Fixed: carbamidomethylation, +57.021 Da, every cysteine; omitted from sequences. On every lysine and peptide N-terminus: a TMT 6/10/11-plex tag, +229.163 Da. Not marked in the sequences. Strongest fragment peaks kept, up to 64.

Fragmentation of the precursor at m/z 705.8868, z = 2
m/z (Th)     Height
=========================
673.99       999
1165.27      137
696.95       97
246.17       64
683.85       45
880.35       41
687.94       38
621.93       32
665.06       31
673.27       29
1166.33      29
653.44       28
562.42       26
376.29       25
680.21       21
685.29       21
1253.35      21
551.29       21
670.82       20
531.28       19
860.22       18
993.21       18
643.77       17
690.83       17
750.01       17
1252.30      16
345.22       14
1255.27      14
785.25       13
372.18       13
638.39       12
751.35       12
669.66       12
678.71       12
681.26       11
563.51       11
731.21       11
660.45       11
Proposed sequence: DGSM[Oxidation]NVSVK (prob. 90%)
Cleavages seen: 2 of 8
Protein's organism: Homo sapiens
Peak identities: 696.95 = prec-H2O++, 562.42 = y3, 376.29 = y1, 563.51 = y3 isotope

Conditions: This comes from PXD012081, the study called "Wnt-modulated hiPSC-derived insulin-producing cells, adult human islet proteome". Sample origin: Homo sapiens. Protease: trypsin. MS/MS on Orbitrap Fusion, fragmentation by CID. Fragments were measured at unit resolution, so match them within 0.5 m/z.